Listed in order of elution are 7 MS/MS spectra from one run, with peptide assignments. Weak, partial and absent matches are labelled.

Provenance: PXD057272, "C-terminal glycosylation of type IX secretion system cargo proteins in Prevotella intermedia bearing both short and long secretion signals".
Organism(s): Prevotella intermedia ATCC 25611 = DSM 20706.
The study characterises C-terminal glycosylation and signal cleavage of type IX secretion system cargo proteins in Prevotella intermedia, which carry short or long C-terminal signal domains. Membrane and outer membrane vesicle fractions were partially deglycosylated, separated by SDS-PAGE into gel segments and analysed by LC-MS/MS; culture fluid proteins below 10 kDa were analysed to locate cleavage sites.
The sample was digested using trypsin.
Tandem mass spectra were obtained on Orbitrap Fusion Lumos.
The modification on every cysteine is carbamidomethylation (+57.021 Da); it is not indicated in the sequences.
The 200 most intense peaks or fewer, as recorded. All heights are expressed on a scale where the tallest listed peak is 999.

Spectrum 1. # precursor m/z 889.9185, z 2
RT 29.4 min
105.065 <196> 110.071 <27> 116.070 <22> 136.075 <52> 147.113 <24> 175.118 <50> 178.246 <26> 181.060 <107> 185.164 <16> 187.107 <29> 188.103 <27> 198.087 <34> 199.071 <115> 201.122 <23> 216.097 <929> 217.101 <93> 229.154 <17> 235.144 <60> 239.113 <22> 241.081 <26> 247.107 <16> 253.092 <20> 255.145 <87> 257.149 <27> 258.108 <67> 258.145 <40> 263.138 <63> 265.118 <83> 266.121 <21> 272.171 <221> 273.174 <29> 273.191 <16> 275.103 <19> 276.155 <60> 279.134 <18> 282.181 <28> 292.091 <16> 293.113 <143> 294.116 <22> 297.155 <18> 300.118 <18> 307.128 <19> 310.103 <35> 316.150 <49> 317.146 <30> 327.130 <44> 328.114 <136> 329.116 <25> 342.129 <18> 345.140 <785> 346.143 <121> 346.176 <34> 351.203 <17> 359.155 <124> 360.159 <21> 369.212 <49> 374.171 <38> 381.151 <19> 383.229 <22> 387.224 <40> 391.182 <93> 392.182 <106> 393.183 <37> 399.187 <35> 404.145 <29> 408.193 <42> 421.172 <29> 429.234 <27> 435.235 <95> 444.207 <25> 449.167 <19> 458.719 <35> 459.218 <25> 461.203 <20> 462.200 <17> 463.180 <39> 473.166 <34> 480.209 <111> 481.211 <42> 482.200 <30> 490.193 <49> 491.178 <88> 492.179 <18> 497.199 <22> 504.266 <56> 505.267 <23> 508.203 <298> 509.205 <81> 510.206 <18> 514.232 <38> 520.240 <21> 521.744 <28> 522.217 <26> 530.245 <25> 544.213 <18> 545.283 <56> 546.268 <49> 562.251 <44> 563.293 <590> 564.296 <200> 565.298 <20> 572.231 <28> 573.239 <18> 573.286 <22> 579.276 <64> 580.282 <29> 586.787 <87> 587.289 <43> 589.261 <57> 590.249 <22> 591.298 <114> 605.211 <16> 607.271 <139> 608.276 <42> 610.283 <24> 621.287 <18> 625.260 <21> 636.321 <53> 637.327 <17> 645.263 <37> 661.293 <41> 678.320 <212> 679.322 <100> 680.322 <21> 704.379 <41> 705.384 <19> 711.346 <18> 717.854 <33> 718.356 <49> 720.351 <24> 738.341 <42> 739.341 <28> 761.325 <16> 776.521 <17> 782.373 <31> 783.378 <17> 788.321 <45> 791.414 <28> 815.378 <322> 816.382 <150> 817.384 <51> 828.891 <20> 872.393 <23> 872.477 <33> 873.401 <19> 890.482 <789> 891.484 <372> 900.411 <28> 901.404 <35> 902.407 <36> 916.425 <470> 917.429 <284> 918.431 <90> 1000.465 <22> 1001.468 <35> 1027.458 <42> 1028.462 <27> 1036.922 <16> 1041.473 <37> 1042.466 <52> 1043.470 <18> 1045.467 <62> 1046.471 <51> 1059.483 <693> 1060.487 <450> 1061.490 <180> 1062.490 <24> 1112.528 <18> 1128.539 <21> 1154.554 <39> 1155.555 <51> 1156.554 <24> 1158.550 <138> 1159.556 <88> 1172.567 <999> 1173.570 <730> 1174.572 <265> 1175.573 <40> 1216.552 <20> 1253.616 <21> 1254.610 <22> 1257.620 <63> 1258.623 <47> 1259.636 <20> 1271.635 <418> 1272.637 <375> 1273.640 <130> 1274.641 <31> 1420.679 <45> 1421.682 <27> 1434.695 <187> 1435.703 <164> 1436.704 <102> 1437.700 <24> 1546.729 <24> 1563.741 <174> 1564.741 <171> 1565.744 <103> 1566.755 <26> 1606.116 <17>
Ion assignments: 110.071 [immonium H] | 136.075 [immonium Y] | 175.118 [y1] | 188.103 [a2] | 198.087 [b2-H2O] | 199.071 [b2-NH3] | 216.097 [b2] | 217.101 [b2 isotope] | 229.154 [int. IE(me)-CO] | 235.144 [int. YV-CO] | 239.113 [int. TH] | 253.092 [int. HD] | 255.145 [y2-NH3] | 257.149 [int. IE(me)] | 258.108 [int. QE] | 263.138 [int. YV] | 265.118 [int. EY-CO] | 266.121 [int. EY-CO isotope] | 272.171 [y2] | 273.174 [y2 isotope] | 275.103 [int. EY-H2O] | 293.113 [int. EY] | 294.116 [int. EY isotope] | 317.146 [a3] | 327.130 [b3-H2O] | 328.114 [b3-NH3] | 329.116 [b3-NH3 isotope] | 345.140 [b3] | 346.143 [b3 isotope] | 374.171 [int. EYV-H2O] | 381.151 [int. HDQ] | 392.182 [int. EYV] | 393.183 [int. EYV isotope] | 421.172 [int. QEY] | 435.235 [y3] | 458.719 [y7 2+] | 459.218 [y7 2+ isotope] | 480.209 [a4] | 481.211 [a4 isotope] | 482.200 [int. THDQ] | 490.193 [b4-H2O] | 491.178 [b4-NH3] | 492.179 [b4-NH3 isotope] | 497.199 [int. E(me)THD] | 505.267 [int. EYVI] | 508.203 [b4] | 509.205 [b4 isotope] | 510.206 [b4 2nd isotope] | 520.240 [int. QEYV] | 530.245 [y8 2+] | 544.213 [int. HDQY] | 545.283 [y4-H2O] | 546.268 [y4-NH3] | 563.293 [y4] | 564.296 [y4 isotope] | 565.298 [y4 2nd isotope] | 579.276 [a5] | 580.282 [a5 isotope] | 586.787 [y9 2+] | 587.289 [y9 2+ isotope] | 589.261 [b5-H2O] | 590.249 [b5-NH3] | 607.271 [b5] | 608.276 [b5 isotope] | 636.321 [y10 2+] | 661.293 [y5-NH3] | 678.320 [y5] | 679.322 [y5 isotope] | 680.322 [y5 2nd isotope] | 717.854 [y11 2+] | 718.356 [y11 2+ isotope] | 720.351 [b6] | 782.373 [y12 2+] | 815.378 [y6] | 816.382 [y6 isotope] | 817.384 [y6 2nd isotope] | 916.425 [y7] | 917.429 [y7 isotope] | 918.431 [y7 2nd isotope] | 1041.473 [y8-H2O] | 1042.466 [y8-NH3] | 1043.470 [y8-NH3 isotope] | 1059.483 [y8] | 1060.487 [y8 isotope] | 1061.490 [y8 2nd isotope] | 1062.490 [y8 3rd isotope] | 1154.554 [y9-H2O] | 1155.555 [y9-H2O isotope] | 1156.554 [y9-H2O 2nd isotope] | 1172.567 [y9] | 1173.570 [y9 isotope] | 1174.572 [y9 2nd isotope] | 1175.573 [y9 3rd isotope] | 1216.552 [b10] | 1253.616 [y10-H2O] | 1254.610 [y10-NH3] | 1271.635 [y10] | 1272.637 [y10 isotope] | 1273.640 [y10 2nd isotope] | 1274.641 [y10 3rd isotope] | 1434.695 [y11] | 1435.703 [y11 isotope] | 1436.704 [y11 2nd isotope] | 1437.700 [y11 3rd isotope] | 1563.741 [y12] | 1564.741 [y12 isotope] | 1565.744 [y12 2nd isotope] | 1566.755 [y12 3rd isotope]
What it could be:
  SQEYVIE(me)THDQYPR [90%]

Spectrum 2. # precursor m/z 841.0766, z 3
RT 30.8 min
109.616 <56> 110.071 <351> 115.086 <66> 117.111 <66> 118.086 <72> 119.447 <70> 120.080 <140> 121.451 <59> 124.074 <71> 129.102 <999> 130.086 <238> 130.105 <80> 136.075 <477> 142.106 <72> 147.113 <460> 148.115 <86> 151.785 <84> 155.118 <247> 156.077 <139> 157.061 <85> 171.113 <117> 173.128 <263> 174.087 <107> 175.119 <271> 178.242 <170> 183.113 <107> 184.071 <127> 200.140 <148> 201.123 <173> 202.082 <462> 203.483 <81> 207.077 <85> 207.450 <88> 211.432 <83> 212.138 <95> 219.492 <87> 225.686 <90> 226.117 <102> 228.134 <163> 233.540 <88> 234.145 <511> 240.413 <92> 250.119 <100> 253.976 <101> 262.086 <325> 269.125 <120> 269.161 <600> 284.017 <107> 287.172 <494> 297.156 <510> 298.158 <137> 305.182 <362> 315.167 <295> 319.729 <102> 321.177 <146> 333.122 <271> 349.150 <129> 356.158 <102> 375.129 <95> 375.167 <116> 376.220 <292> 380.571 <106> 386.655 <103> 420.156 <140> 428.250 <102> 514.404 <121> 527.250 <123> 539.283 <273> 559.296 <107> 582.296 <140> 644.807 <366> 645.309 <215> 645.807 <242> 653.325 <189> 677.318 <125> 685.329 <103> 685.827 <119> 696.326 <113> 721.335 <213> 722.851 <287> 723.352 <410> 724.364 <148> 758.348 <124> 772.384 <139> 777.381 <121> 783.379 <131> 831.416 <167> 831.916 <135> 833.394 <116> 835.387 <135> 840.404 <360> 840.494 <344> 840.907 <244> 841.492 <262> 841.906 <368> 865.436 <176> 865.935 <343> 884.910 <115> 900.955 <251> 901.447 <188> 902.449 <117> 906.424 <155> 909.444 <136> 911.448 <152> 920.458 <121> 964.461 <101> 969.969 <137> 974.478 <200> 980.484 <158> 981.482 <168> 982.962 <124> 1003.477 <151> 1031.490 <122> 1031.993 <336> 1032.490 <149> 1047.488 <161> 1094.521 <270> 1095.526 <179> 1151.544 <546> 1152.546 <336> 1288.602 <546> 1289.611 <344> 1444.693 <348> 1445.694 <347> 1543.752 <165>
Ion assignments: 110.071 [immonium H] | 129.102 [y1-H2O] | 130.086 [y1-NH3] | 130.105 [y1-H2O isotope] | 136.075 [immonium Y] | 147.113 [y1] | 148.115 [y1 isotope] | 234.145 [y2] | 287.172 [y3-H2O] | 305.182 [y3] | 349.150 [int. ANY] | 376.220 [y4] | 539.283 [y5] | 644.807 [y13 2+] | 645.309 [y13 2+ isotope] | 645.807 [y13 2+ 2nd isotope] | 653.325 [y6] | 685.329 [y14-H2O 2+] | 685.827 [y14-NH3 2+] | 722.851 [y15 2+] | 723.352 [y15 2+ isotope] | 772.384 [y16 2+] | 835.387 [y8-NH3] | 865.436 [y18 2+] | 865.935 [y18 2+ isotope] | 900.955 [y19 2+] | 909.444 [y9] | 974.478 [y20 2+] | 980.484 [y10] | 981.482 [y10 isotope] | 982.962 [b21-NH3 2+] | 1031.993 [y21 2+] | 1032.490 [y21 2+ isotope] | 1094.521 [y11] | 1095.526 [y11 isotope] | 1151.544 [y12] | 1152.546 [y12 isotope] | 1288.602 [y13] | 1289.611 [y13 isotope] | 1444.693 [y15] | 1445.694 [y15 isotope] | 1543.752 [y16]
What it could be:
  SGSIIN(deam)M(ox)ASVVGVHGNAGQANYAASK picked at isotope +1 [85%]

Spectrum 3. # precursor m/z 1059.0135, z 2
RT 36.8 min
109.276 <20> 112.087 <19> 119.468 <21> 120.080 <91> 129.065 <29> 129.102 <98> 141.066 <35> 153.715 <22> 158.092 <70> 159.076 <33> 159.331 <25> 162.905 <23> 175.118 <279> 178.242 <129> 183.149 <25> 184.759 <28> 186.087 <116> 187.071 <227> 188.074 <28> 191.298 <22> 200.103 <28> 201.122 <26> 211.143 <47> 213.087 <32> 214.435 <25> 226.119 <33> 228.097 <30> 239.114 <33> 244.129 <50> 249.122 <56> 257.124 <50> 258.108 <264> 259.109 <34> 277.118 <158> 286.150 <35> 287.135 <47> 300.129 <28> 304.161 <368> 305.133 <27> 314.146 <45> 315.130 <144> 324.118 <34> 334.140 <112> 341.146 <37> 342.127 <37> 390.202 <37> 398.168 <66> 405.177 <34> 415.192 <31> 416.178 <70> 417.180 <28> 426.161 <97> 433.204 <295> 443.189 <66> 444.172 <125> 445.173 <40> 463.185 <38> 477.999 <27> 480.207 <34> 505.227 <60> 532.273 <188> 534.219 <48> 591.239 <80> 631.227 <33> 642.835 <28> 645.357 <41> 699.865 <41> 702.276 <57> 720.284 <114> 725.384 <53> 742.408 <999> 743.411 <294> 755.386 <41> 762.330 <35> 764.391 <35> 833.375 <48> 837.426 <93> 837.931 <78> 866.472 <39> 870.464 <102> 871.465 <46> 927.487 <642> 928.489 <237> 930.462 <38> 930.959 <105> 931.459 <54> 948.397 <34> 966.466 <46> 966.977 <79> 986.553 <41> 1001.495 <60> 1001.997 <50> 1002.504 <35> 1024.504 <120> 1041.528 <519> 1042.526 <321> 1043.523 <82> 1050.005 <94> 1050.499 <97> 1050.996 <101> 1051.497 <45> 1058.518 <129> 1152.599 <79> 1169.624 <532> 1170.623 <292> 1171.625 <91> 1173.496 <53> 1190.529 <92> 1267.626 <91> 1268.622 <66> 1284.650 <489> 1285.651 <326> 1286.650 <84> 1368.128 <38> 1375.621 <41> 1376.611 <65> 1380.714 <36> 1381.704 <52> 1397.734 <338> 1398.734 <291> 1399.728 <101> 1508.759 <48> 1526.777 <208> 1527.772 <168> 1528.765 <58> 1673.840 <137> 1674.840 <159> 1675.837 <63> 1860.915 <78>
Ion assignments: 112.087 [immonium R-NH3] | 120.080 [immonium F] | 129.065 [int. AG] | 158.092 [y1-NH3] | 159.076 [a2] | 175.118 [y1] | 183.149 [int. PI-CO] | 186.087 [int. GQ] | 187.071 [b2] | 188.074 [b2 isotope] | 200.103 [int. AAG] | 211.143 [int. PI] | 226.119 [int. QP] | 244.129 [int. DK] | 249.122 [int. EF-CO] | 258.108 [b3] | 259.109 [int. EF-H2O] | 277.118 [int. EF] | 286.150 [y2-H2O] | 287.135 [y2-NH3] | 300.129 [int. NGQ] | 304.161 [y2] | 315.130 [b4] | 334.140 [int. GEF] | 390.202 [int. FEL] | 405.177 [int. AGEF] | 415.192 [y3-H2O] | 416.178 [y3-NH3] | 417.180 [y3-NH3 isotope] | 426.161 [b5-H2O] | 433.204 [y3] | 444.172 [b5] | 445.173 [b5 isotope] | 463.185 [int. GEFE] | 505.227 [int. FELD] | 532.273 [y4] | 591.239 [b6] | 642.835 [y11 2+] | 645.357 [y5] | 702.276 [b7-H2O] | 720.284 [b7] | 725.384 [y6-NH3] | 742.408 [y6] | 743.411 [y6 isotope] | 755.386 [y13-NH3 2+] | 837.426 [y14 2+] | 837.931 [y14 2+ isotope] | 870.464 [y7] | 871.465 [y7 isotope] | 927.487 [y8] | 928.489 [y8 isotope] | 930.462 [y16 2+] | 948.397 [b9] | 1001.495 [y18 2+] | 1001.997 [y18 2+ isotope] | 1002.504 [y18 2+ 2nd isotope] | 1024.504 [y9-NH3] | 1041.528 [y9] | 1042.526 [y9 isotope] | 1043.523 [y9 2nd isotope] | 1050.005 [parent-H2O 2+] | 1050.499 [parent-H2O 2+ isotope] | 1050.996 [parent-H2O 2+ 2nd isotope] | 1051.497 [parent-H2O 2+ 3rd isotope] | 1152.599 [y10-NH3] | 1169.624 [y10] | 1170.623 [y10 isotope] | 1171.625 [y10 2nd isotope] | 1173.496 [b11-NH3] | 1190.529 [b11] | 1267.626 [y11-NH3] | 1268.622 [y11-NH3 isotope] | 1284.650 [y11] | 1285.651 [y11 isotope] | 1286.650 [y11 2nd isotope] | 1375.621 [b13] | 1380.714 [y12-NH3] | 1397.734 [y12] | 1398.734 [y12 isotope] | 1399.728 [y12 2nd isotope] | 1508.759 [y13-H2O] | 1526.777 [y13] | 1527.772 [y13 isotope] | 1528.765 [y13 2nd isotope] | 1673.840 [y14] | 1674.840 [y14 isotope] | 1675.837 [y14 2nd isotope]
What it could be:
  N(deam)AAGEFELDKNGQPIVEER [98%]

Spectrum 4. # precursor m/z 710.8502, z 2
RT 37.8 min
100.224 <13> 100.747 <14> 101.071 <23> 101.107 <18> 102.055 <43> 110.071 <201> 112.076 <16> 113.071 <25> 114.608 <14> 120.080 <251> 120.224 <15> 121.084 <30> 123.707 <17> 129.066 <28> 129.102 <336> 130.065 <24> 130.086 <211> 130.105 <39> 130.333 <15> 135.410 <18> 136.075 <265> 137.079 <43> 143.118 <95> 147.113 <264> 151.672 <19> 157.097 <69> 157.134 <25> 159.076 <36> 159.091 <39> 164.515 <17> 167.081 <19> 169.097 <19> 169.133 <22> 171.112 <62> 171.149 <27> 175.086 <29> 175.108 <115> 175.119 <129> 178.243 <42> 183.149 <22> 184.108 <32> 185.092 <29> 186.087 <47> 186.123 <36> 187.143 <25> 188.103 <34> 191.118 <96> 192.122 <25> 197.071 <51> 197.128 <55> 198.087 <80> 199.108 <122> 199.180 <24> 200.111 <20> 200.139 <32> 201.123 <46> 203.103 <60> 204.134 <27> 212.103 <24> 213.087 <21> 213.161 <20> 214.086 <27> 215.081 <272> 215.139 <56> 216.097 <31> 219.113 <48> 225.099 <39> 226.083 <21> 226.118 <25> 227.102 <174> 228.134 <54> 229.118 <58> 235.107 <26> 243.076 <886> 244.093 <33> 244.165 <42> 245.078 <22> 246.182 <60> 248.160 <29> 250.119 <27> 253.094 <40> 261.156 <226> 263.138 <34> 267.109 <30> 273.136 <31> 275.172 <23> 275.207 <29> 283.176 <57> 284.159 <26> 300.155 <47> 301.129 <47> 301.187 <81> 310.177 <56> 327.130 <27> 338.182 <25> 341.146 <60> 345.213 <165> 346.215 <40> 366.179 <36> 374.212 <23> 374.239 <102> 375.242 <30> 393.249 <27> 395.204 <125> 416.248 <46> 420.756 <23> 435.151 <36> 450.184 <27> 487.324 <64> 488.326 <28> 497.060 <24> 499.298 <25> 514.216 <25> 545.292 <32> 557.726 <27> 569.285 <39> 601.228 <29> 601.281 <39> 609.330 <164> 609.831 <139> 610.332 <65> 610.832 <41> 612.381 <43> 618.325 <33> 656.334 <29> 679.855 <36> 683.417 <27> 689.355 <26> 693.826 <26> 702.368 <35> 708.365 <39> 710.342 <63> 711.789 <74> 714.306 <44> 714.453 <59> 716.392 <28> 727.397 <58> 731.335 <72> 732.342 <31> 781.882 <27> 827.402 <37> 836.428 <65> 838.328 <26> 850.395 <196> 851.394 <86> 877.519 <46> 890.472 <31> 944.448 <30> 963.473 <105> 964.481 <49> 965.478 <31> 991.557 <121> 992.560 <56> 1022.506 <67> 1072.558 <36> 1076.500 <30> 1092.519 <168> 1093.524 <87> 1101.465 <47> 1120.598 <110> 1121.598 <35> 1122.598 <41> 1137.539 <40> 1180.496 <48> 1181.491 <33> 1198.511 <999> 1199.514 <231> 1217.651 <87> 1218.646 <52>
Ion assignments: 101.107 [immonium K] | 102.055 [immonium E] | 129.102 [y1-H2O] | 130.086 [y1-NH3] | 130.105 [y1-H2O isotope] | 147.113 [y1] | 159.076 [b2] | 159.091 [immonium W] | 188.103 [a3] | 198.087 [b3-H2O] | 216.097 [b3] | 248.160 [y2] | 345.213 [y3] | 346.215 [y3 isotope] | 416.248 [y4] | 545.292 [y5] | 850.395 [y7] | 851.394 [y7 isotope] | 963.473 [y8] | 964.481 [y8 isotope] | 965.478 [y8 2nd isotope] | 1092.519 [y9] | 1093.524 [y9 isotope]
What it could be:
  GTGIELSW(diox)EAPTK [45%]
  GTGIEISW(diox)EAPTK [45%]

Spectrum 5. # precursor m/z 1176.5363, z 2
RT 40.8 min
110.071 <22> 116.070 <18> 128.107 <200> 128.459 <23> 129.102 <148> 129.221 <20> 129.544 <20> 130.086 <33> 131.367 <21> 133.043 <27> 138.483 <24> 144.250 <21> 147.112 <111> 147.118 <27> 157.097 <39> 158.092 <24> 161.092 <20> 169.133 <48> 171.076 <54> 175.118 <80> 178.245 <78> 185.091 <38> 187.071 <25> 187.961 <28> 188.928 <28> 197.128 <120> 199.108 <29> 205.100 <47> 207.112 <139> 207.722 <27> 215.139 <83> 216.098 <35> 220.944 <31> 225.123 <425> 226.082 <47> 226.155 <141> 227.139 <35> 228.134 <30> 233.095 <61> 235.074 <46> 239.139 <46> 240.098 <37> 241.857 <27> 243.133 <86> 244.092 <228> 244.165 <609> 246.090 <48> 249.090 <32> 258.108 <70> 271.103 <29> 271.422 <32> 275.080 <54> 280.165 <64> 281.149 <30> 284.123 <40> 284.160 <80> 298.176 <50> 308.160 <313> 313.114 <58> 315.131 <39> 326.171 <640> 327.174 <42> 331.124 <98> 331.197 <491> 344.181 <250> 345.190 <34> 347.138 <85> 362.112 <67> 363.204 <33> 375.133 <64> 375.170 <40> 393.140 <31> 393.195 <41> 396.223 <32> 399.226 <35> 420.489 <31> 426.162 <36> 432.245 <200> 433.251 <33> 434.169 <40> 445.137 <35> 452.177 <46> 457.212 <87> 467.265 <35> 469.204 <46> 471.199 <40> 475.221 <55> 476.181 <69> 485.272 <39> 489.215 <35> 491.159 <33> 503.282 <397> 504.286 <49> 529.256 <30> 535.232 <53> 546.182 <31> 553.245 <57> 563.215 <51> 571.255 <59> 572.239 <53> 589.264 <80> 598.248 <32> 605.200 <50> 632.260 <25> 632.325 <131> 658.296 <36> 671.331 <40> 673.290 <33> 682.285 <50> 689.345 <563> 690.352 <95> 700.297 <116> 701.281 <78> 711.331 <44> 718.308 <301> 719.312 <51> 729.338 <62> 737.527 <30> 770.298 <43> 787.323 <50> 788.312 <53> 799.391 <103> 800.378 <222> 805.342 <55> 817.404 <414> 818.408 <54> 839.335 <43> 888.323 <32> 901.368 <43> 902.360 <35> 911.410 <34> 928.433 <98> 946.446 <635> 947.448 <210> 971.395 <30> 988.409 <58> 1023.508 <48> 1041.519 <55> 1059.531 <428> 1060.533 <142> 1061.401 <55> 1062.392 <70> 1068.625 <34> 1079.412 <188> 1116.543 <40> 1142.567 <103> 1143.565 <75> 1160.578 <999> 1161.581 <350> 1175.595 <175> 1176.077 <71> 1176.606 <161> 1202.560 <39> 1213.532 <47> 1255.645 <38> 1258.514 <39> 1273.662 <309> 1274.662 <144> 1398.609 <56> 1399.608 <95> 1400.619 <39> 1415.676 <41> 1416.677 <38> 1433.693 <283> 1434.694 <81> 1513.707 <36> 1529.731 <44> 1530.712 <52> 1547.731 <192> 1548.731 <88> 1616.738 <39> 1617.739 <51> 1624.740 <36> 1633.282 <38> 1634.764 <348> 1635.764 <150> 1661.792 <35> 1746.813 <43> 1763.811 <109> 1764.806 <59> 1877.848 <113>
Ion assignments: 128.107 [a1] | 129.102 [y1-H2O] | 130.086 [y1-NH3] | 133.043 [immonium C(cam)] | 147.112 [y1] | 157.097 [int. SP-CO] | 185.091 [int. SP] | 187.071 [int. GE] | 205.100 [int. TM-CO] | 215.139 [a2] | 216.098 [int. NE-CO] | 225.123 [b2-H2O] | 226.082 [int. NE-H2O] | 226.155 [y2-H2O] | 227.139 [y2-NH3] | 233.095 [int. TM] | 240.098 [int. EQ-H2O] | 243.133 [b2] | 244.092 [int. NE] | 244.165 [y2] | 246.090 [int. MN] | 258.108 [int. EQ] | 275.080 [int. NC] | 313.114 [int. NES-H2O] | 315.131 [int. EQG] | 326.171 [b3-H2O] | 327.174 [b3-H2O isotope] | 331.124 [int. NES] | 331.197 [y3] | 344.181 [b3] | 347.138 [int. TMN] | 362.112 [int. SNC] | 375.133 [int. MNE] | 375.170 [int. CIT] | 432.245 [y4] | 433.251 [y4 isotope] | 434.169 [int. STMN] | 457.212 [b4-H2O] | 475.221 [b4] | 476.181 [int. TMNE] | 485.272 [y5-H2O] | 489.215 [int. NCIT] | 491.159 [int. ESNC] | 503.282 [y5] | 504.286 [y5 isotope] | 571.255 [b5-H2O] | 572.239 [b5-NH3] | 589.264 [b5] | 632.325 [y6] | 671.331 [y7-H2O] | 689.345 [y7] | 690.352 [y7 isotope] | 700.297 [b6-H2O] | 701.281 [b6-NH3] | 718.308 [b6] | 719.312 [b6 isotope] | 787.323 [b7-H2O] | 788.312 [b7-NH3] | 799.391 [y8-H2O] | 800.378 [y8-NH3] | 805.342 [b7] | 817.404 [y8] | 818.408 [y8 isotope] | 901.368 [b8-H2O] | 902.360 [b8-NH3] | 928.433 [y9-H2O] | 946.446 [y9] | 947.448 [y9 isotope] | 1041.519 [y10-H2O] | 1059.531 [y10] | 1060.533 [y10 isotope] | 1061.401 [b9-H2O] | 1062.392 [b9-NH3] | 1079.412 [b9] | 1142.567 [y11-H2O] | 1143.565 [y11-H2O isotope] | 1160.578 [y11] | 1161.581 [y11 isotope] | 1255.645 [y12-H2O] | 1273.662 [y12] | 1274.662 [y12 isotope] | 1415.676 [y13-H2O] | 1416.677 [y13-H2O isotope] | 1433.693 [y13] | 1434.694 [y13 isotope] | 1529.731 [y14-H2O] | 1530.712 [y14-NH3] | 1547.731 [y14] | 1548.731 [y14 isotope] | 1617.739 [y15-NH3] | 1634.764 [y15] | 1635.764 [y15 isotope] | 1763.811 [y16] | 1764.806 [y16 isotope] | 1877.848 [y17]
What it could be:
  (ac)-LSTMNESNCITLEQGEATSPK [35%]

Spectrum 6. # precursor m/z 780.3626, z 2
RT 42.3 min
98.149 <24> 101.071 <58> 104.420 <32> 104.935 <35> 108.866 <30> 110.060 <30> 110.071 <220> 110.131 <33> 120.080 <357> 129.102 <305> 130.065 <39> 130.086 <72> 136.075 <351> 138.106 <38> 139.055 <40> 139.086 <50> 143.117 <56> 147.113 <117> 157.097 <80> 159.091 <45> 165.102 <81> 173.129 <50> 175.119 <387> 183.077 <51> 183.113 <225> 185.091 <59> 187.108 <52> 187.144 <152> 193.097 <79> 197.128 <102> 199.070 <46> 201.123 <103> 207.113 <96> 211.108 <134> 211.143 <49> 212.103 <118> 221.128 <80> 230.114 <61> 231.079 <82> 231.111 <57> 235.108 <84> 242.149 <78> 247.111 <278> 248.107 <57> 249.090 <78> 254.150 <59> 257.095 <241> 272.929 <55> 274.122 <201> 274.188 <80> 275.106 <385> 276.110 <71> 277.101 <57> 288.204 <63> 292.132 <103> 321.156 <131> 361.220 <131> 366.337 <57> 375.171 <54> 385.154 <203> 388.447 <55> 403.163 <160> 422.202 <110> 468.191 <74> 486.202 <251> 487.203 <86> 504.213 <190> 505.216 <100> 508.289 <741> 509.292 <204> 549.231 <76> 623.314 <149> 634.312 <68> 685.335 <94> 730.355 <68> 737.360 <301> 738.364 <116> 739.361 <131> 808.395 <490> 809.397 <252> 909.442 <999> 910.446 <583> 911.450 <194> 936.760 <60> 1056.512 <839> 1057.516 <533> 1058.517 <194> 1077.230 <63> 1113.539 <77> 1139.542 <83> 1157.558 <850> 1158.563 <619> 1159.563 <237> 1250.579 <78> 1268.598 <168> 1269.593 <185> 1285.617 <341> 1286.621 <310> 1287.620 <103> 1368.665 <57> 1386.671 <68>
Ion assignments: 101.071 [immonium Q] | 120.080 [immonium F] | 175.119 [y1] | 187.108 [int. SV] | 207.113 [int. FS-CO] | 212.103 [int. TQ-H2O] | 230.114 [int. TQ] | 235.108 [int. FS] | 247.111 [a2] | 257.095 [b2-H2O] | 274.188 [y2] | 275.106 [b2] | 276.110 [b2 isotope] | 361.220 [y3] | 375.171 [a3] | 385.154 [b3-H2O] | 403.163 [b3] | 486.202 [b4-H2O] | 487.203 [b4-H2O isotope] | 504.213 [b4] | 505.216 [b4 isotope] | 508.289 [y4] | 509.292 [y4 isotope] | 623.314 [y5] | 634.312 [y11-H2O 2+] | 737.360 [y6] | 738.364 [y6 isotope] | 808.395 [y7] | 809.397 [y7 isotope] | 909.442 [y8] | 910.446 [y8 isotope] | 911.450 [y8 2nd isotope] | 1056.512 [y9] | 1057.516 [y9 isotope] | 1058.517 [y9 2nd isotope] | 1139.542 [y10-H2O] | 1157.558 [y10] | 1158.563 [y10 isotope] | 1159.563 [y10 2nd isotope] | 1268.598 [y11-NH3] | 1269.593 [y11-NH3 isotope] | 1285.617 [y11] | 1286.621 [y11 isotope] | 1287.620 [y11 2nd isotope] | 1368.665 [y12-H2O] | 1386.671 [y12]
What it could be:
  (ac)-MTQTFTANDFSVR [85%]

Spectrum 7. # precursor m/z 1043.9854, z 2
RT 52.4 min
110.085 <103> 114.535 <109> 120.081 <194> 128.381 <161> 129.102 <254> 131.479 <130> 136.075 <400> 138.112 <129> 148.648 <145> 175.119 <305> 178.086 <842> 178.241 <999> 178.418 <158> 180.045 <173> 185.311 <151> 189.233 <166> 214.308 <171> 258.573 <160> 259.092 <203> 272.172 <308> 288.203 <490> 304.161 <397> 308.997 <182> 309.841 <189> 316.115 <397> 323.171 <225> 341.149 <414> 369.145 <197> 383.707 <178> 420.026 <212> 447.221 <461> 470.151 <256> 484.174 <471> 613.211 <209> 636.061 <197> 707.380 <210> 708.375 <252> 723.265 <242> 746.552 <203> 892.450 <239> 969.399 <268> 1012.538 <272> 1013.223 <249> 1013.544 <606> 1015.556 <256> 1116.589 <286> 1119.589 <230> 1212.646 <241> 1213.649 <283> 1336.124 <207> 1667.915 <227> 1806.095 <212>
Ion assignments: 120.081 [immonium F] | 129.102 [y1-H2O] | 136.075 [immonium Y] | 178.086 [a1] | 316.115 [int. DEA] | 341.149 [a2] | 369.145 [b2] | 447.221 [y4] | 484.174 [b3] | 613.211 [b4] | 707.380 [y6] | 723.265 [b6-H2O] | 892.450 [y8] | 1119.589 [y10]
What it could be:
  (ac)-YYDEAGNLINGQFIENGK [40%]